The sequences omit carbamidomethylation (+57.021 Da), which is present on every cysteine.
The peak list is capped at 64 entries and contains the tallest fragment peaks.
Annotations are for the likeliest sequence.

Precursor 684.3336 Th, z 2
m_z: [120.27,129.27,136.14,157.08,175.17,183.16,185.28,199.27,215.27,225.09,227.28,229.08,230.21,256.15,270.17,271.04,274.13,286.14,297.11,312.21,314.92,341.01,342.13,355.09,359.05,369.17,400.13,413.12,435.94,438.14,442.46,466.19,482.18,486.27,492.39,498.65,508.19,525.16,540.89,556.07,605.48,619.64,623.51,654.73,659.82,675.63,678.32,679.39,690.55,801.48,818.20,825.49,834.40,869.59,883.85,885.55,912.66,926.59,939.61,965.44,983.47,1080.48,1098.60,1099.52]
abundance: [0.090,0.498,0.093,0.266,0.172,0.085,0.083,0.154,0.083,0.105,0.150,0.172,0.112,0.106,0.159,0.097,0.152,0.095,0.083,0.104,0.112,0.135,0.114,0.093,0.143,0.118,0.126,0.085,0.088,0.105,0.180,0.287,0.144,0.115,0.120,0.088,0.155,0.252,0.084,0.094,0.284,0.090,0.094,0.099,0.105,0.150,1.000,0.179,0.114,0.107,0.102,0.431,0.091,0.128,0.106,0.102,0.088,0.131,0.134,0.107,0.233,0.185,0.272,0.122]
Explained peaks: {"immonium F": 120.27, "a1+": 129.27, "immonium Y": 136.14, "b1+": 157.08, "y1+": 175.17, "b2+": 270.17, "y2-NH3+": 286.14, "b4+": 442.46, "y3+": 466.19, "y8++": 492.39, "parent-H2O++": 675.63, "y5+": 678.32, "y5+ isotope": 679.39, "b6+": 690.55, "y6+": 825.49, "y7+": 926.59, "y8-H2O+": 965.44, "y8+": 983.47, "y9-H2O+": 1080.48, "y9+": 1098.60, "y9+ isotope": 1099.52}
Suggested sequence: [Carbamyl]-LIDGTFPDYQR
Probability correct: 90%
Elemental formula: C61H90N16O20
Monoisotopic mass: 1366.6517 Da
Mass error: +0.7 ppm
Bonds covered: 8 of 10
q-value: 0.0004
Neutral mass: 1366.653 Da
Order taken from the database: P7-D8, Y9-Q10

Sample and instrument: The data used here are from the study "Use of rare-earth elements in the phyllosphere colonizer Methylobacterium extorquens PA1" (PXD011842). The analysed material came from Methylorubrum extorquens PA1. Sample conditions: strain: PA1; material: bacterial cells. The digestion used trypsin. Instrument = Orbitrap Fusion; fragmentation = HCD. MS2 resolution: low (0.5 m/z tolerance).